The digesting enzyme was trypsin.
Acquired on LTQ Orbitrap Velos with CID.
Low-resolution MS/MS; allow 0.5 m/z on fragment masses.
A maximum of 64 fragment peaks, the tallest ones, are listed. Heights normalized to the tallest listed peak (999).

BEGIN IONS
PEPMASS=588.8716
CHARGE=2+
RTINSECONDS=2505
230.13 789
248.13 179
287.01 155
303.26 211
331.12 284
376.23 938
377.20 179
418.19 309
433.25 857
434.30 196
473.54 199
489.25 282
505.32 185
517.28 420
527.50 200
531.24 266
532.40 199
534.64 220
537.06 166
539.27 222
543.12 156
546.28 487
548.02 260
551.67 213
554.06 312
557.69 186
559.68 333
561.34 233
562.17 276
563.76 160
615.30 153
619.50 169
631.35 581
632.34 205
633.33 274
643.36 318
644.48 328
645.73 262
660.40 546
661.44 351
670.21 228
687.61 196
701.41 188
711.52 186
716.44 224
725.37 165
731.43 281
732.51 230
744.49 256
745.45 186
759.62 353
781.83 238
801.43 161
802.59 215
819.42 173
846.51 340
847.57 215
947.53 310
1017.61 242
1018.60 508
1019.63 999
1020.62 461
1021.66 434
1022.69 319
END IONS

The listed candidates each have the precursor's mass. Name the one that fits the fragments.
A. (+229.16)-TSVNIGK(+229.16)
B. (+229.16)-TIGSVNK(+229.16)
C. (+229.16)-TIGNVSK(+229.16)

(+229.16)-TSVNIGK(+229.16), listed as A.

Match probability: 99%
Fragment ions: 376.23 (y1); 433.25 (y2); 631.35 (b4); 660.40 (y4); 546.28 (y3); 517.28 (b3); 759.62 (y5); 846.51 (y6); 418.19 (b2); 331.12 (b1); 489.25 (a3); 744.49 (b5); 716.44 (a5); 847.57 (y6 isotope); 303.26 (a1); 632.34 (b4 isotope); 434.30 (y2 isotope); 377.20 (y1 isotope); 801.43 (b6)